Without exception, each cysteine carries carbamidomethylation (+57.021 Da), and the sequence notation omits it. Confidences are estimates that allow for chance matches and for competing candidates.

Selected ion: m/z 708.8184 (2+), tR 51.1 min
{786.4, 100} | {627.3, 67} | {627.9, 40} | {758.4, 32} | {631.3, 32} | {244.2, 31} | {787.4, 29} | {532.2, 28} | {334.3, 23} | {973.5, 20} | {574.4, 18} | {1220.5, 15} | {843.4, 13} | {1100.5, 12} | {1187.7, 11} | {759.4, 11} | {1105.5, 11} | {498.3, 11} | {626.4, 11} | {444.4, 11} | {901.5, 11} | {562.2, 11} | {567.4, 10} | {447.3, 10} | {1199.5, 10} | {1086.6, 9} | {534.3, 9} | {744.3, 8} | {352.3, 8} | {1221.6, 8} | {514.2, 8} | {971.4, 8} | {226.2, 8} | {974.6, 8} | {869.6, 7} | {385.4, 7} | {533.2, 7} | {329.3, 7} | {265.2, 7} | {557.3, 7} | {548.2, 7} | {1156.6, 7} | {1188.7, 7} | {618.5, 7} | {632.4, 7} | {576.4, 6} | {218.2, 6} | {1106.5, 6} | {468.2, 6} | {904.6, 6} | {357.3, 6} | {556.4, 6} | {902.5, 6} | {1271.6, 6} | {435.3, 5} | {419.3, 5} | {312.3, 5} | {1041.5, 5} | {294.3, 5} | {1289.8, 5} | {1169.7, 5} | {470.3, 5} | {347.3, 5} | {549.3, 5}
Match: VPN(deam)GM(ox)DPDQVEAK
Probability correct: 95%
Elemental formula: C58H93N15O24S | Matched intensity: 40% | Backbone bonds with an ion: 8 of 12 | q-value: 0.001 | Source protein: Oligoribonuclease (Bd1346, Q6MNB4) | Taxon: Bdellovibrio bacteriovorus | Stretches of unproven order: V1-P2, G4-M5, P7-D8, A12-K13
Fragment annotation: y2 218.2 | b3-H2O 294.3 | b3 312.3 | y3-H2O 329.3 | y3 347.3 | b4-NH3 352.3 | b5-H2O 498.3 | y5-H2O 556.4 | y5-NH3 557.3 | y5 574.4 | b6 631.3 | b6 M+1 632.4 | y7 786.4 | y7 M+1 787.4 | b8 843.4 | y8 901.5 | y8 M+1 902.5 | b9 971.4 | y10 1105.5 | y10 M+1 1106.5 | b11 1199.5 | y11 1220.5 | y11 M+1 1221.6

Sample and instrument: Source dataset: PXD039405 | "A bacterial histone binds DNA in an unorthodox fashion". Digestion of the proteins employed trypsin. Peptides were fragmented with CID. MS2 resolution: low (0.5 m/z tolerance).